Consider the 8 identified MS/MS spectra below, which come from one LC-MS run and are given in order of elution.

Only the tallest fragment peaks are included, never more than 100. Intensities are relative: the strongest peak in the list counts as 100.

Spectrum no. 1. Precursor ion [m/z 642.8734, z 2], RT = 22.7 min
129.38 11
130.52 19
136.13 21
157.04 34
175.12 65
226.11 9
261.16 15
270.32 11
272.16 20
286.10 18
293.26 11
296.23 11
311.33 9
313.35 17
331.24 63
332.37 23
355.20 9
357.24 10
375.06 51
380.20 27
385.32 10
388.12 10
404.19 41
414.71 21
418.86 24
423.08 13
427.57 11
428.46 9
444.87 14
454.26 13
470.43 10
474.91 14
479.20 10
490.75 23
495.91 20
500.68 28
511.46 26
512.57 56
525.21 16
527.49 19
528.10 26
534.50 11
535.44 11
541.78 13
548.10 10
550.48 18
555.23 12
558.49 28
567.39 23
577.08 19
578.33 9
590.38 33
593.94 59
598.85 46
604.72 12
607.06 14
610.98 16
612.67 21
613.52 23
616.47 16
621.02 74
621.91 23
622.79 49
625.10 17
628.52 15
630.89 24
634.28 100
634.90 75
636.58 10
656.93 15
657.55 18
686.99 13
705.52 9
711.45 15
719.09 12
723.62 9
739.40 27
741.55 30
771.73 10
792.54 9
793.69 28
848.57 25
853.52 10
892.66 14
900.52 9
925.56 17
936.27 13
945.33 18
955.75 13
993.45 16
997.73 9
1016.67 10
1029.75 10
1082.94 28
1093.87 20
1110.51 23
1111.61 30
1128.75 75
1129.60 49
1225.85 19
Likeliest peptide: RVVATQTPSGLR
Confidence: fairly high, 95%
Mods: none
Formula: C54H97N19O17
Bonds covered: 7 of 11
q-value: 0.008
Observed mass: 1283.732 Da
Peak annotations: 175.12 = y1 | 1029.75 = y10 | 1128.75 = y11 | 355.20 = b3 | 527.49 = b5 | 853.52 = b8 | 997.73 = b10 | 157.04 = y1-H2O | 739.40 = b7-NH3 | 634.28 = precursor-H2O^2+ | 1129.60 = y11 13C

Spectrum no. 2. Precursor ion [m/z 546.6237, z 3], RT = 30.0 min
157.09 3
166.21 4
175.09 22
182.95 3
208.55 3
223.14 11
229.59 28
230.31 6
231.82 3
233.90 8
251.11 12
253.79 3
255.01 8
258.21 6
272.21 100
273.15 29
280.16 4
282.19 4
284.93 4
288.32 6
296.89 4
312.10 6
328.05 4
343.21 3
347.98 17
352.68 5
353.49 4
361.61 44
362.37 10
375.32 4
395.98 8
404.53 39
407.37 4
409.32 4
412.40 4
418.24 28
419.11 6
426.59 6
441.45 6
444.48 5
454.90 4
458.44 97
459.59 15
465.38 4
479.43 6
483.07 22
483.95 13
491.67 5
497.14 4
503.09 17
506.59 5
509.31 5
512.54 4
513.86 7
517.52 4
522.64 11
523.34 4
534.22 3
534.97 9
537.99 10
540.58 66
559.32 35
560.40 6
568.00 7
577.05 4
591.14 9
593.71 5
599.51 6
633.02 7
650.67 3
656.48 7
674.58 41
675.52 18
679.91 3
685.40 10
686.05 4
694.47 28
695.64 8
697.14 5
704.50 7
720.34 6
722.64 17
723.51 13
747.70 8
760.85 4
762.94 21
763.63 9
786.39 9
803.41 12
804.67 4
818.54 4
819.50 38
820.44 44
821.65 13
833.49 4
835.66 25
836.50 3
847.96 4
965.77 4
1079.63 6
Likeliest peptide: LHRVSELEDTPSVR
Confidence: high, 99%
Mods: none
Formula: C69H116N22O24
Bonds covered: 10 of 13
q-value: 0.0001
Observed mass: 1636.849 Da
Peak annotations: 175.09 = y1 | 361.61 = y3 | 458.44 = y4 | 559.32 = y5 | 674.58 = y6 | 803.41 = y7 | 762.94 = y13^2+ | 407.37 = b3 | 506.59 = b4 | 722.64 = b6 | 835.66 = b7 | 418.24 = b7^2+ | 483.07 = b8^2+ | 1079.63 = b9 | 540.58 = b9^2+ | 591.14 = b10^2+ | 656.48 = y6-H2O | 704.50 = b6-H2O | 694.47 = y12^2+ or a6 | 459.59 = y4 13C | 560.40 = y5 13C | 675.52 = y6 13C | 836.50 = b7 13C

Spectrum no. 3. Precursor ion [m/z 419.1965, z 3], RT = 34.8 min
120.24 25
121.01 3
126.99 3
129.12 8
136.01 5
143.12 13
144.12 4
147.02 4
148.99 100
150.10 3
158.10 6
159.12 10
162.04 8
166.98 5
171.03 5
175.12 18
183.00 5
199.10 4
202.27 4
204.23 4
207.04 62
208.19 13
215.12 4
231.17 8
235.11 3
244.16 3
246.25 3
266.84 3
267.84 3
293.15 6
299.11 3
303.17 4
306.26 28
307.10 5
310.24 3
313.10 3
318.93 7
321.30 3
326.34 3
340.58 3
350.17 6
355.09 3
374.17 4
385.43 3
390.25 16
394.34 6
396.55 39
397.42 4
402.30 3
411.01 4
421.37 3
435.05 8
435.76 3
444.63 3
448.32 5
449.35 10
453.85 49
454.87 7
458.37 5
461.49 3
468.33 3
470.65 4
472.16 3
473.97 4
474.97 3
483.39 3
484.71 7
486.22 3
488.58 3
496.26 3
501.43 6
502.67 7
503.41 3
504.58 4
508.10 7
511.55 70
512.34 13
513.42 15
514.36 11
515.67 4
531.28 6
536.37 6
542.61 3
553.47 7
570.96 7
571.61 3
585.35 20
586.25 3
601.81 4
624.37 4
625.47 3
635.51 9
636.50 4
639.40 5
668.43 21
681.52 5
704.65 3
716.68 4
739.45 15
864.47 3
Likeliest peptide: SFDDRVTEMR
Confidence: high, 99%
Mods: none
Formula: C51H82N16O19S
Bonds covered: 8 of 9
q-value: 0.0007
Observed mass: 1254.568 Da
Peak annotations: 175.12 = y1 | 306.26 = y2 | 536.37 = y4 | 635.51 = y5 | 396.55 = y6^2+ | 453.85 = y7^2+ | 511.55 = y8^2+ | 390.25 = y9^3+ | 235.11 = b2 | 350.17 = b3 | 207.04 = a2 | 120.24 = imm F | 636.50 = y5 13C

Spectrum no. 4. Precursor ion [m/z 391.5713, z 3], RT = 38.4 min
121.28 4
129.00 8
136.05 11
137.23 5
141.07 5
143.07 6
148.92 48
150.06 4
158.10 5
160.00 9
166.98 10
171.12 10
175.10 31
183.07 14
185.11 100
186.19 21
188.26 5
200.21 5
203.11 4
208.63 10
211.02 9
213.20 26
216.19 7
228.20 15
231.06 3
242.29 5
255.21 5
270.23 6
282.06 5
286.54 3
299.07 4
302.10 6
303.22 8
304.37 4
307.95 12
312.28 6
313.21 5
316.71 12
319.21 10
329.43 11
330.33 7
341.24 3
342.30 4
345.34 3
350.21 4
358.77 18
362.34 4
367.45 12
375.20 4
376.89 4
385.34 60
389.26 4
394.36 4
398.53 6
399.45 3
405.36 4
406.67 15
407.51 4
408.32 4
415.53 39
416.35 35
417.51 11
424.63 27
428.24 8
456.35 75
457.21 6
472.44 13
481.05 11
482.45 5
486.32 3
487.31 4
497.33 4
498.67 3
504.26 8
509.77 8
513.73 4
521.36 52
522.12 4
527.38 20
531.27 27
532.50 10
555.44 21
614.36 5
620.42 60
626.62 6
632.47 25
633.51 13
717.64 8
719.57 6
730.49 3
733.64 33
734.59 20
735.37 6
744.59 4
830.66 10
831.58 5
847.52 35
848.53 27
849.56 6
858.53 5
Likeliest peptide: LVINTTDLKR
Confidence: high, 99%
Mods: none
Formula: C51H93N15O16
Bonds covered: 7 of 9
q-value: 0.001
Observed mass: 1171.692 Da
Peak annotations: 175.10 = y1 | 303.22 = y2 | 531.27 = y4 | 632.47 = y5 | 316.71 = y5^2+ | 733.64 = y6 | 367.45 = y6^2+ | 847.52 = y7 | 424.63 = y7^2+ | 481.05 = y8^2+ | 213.20 = b2 | 185.11 = a2 | 633.51 = y5 13C | 734.59 = y6 13C

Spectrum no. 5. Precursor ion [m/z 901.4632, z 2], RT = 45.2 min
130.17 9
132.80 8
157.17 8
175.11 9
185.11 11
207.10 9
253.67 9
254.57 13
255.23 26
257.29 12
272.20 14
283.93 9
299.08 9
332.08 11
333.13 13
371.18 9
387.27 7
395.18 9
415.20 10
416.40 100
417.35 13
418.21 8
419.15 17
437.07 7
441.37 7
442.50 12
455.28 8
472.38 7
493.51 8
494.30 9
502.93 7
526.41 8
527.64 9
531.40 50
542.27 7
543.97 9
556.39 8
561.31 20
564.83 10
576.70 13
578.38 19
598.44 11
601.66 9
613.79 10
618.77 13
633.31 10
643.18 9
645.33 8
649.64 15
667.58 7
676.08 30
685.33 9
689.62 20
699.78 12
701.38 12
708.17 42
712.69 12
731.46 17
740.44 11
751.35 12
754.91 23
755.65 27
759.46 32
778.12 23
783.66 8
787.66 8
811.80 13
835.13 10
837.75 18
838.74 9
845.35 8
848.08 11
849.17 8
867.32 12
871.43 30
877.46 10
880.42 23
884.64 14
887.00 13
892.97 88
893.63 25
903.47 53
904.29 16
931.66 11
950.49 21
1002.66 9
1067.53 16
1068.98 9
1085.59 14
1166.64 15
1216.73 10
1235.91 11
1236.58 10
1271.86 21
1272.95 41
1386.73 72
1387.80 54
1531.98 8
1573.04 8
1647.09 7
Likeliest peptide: LFSATVVGRPGADDGSPR
Confidence: high, 99%
Mods: none
Formula: C77H124N24O26
Bonds covered: 8 of 17
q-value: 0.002
Observed mass: 1800.912 Da
Peak annotations: 175.11 = y1 | 272.20 = y2 | 416.40 = y4 | 531.40 = y5 | 871.43 = y9 | 845.35 = y17^2+ | 419.15 = b4 | 931.66 = b9 | 1085.59 = b11 | 1271.86 = b13 | 1386.73 = b14 | 157.17 = y1-H2O | 255.23 = y2-NH3 | 1166.64 = y12-NH3 | 1067.53 = y11-NH3 or b11-H2O | 417.35 = y4 13C | 1387.80 = b14 13C

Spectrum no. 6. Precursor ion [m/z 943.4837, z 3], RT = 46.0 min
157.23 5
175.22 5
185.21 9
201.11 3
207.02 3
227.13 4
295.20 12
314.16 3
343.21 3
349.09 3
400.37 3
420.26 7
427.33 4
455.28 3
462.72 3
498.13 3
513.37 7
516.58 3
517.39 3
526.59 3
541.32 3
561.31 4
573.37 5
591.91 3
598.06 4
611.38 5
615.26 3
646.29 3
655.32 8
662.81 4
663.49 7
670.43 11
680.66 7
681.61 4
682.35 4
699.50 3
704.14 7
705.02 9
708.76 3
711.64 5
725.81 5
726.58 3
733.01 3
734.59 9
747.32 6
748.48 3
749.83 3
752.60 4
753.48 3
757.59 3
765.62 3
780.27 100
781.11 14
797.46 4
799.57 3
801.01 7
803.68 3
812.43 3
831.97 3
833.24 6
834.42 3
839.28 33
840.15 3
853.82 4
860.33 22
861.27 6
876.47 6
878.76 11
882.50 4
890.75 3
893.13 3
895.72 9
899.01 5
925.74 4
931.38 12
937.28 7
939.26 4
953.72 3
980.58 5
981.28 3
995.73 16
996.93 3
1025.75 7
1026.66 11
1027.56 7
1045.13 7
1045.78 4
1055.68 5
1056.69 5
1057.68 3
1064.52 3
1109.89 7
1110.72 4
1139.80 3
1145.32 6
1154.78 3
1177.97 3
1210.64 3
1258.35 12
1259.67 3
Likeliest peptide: IAEPEAEVEAAPEPVAAEPEPAAEKKR
Confidence: high, 99%
Mods: none
Formula: C123H198N32O44
Bonds covered: 11 of 26
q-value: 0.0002
Observed mass: 2827.429 Da
Peak annotations: 175.22 = y1 | 799.57 = y7 | 1025.75 = y9 | 1154.78 = y10 | 860.33 = y16^2+ | 895.72 = y17^2+ | 931.38 = y18^2+ | 995.73 = y19^2+ | 1258.35 = y24^2+ | 185.21 = b2 | 314.16 = b3 | 611.38 = b6 | 839.28 = y24^3+ or b8

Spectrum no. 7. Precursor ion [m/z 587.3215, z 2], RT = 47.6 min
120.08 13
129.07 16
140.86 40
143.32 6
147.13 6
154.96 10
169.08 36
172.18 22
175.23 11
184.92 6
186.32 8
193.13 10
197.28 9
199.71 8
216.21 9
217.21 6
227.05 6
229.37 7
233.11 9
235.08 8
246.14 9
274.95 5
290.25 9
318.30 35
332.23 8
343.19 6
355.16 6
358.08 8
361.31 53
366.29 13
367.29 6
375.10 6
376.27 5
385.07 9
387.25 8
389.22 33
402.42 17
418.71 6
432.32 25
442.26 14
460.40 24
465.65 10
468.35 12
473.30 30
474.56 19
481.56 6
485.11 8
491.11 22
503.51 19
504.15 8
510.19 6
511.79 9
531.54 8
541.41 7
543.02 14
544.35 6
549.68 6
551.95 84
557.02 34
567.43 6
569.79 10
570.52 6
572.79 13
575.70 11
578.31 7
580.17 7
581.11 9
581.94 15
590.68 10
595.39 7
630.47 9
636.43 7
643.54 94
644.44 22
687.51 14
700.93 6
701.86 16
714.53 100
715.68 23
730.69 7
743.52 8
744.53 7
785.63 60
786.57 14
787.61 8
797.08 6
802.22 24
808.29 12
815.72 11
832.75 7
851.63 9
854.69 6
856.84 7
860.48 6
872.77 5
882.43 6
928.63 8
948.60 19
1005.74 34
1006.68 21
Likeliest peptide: APGYAAGLAGVAR
Confidence: high, 99%
Mods: none
Formula: C52H84N16O15
Bonds covered: 10 of 12
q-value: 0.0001
Observed mass: 1172.628 Da
Peak annotations: 175.23 = y1 | 246.14 = y2 | 402.42 = y4 | 473.30 = y5 | 643.54 = y7 | 714.53 = y8 | 358.08 = y8^2+ | 785.63 = y9 | 948.60 = y10 | 1005.74 = y11 | 551.95 = y12^2+ | 169.08 = b2 | 389.22 = b4 | 460.40 = b5 | 531.54 = b6 | 928.63 = b11 | 442.26 = b5-H2O | 570.52 = b7-H2O | 361.31 = a4 | 432.32 = a5 | 644.44 = y7 13C | 715.68 = y8 13C | 786.57 = y9 13C | 1006.68 = y11 13C

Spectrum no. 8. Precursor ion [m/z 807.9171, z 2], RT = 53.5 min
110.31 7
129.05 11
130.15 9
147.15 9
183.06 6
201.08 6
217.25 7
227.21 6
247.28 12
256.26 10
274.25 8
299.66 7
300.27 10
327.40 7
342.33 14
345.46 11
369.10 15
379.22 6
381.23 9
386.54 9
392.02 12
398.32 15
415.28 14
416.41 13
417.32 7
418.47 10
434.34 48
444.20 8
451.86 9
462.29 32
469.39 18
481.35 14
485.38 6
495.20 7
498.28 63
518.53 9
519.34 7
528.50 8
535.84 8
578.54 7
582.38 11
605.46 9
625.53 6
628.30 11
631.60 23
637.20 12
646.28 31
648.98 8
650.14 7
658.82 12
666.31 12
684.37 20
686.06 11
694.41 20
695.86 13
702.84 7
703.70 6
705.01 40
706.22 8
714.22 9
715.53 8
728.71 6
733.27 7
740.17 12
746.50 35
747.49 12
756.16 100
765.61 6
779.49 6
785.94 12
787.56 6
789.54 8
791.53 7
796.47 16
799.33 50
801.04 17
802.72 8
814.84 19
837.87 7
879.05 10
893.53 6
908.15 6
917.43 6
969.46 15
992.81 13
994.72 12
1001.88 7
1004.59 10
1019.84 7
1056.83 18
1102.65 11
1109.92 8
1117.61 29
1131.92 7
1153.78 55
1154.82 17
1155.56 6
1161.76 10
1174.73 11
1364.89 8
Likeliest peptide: [Gln->pyro-Glu]-QVNHPSPTGTDLPIR
Confidence: fairly high, 95%
Mods: cyclisation to pyroglutamate on the N-terminus
Formula: C70H111N21O23
Bonds covered: 6 of 14
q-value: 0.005
Observed mass: 1613.820 Da
Peak annotations: 498.28 = y4 | 386.54 = y7^2+ | 969.46 = y9 | 485.38 = y9^2+ | 1056.83 = y10 | 1153.78 = y11 | 702.84 = y13^2+ | 462.29 = b4 | 646.28 = b6 | 1117.61 = b11 | 481.35 = y4-NH3 | 444.20 = b4-H2O | 628.30 = b6-H2O | 183.06 = a2 | 434.34 = a4 | 799.33 = precursor-H2O^2+ | 110.31 = imm H | 1154.82 = y11 13C

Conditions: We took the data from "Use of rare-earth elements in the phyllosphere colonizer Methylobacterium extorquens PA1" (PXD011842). Organism: Methylorubrum extorquens PA1. Conditions of this sample: strain: PA1; material: bacterial cells. Enzymatic digestion was performed using trypsin. Fragmentation was carried out by HCD, with Orbitrap Fusion as the instrument. Fragment tolerance: 0.5 m/z.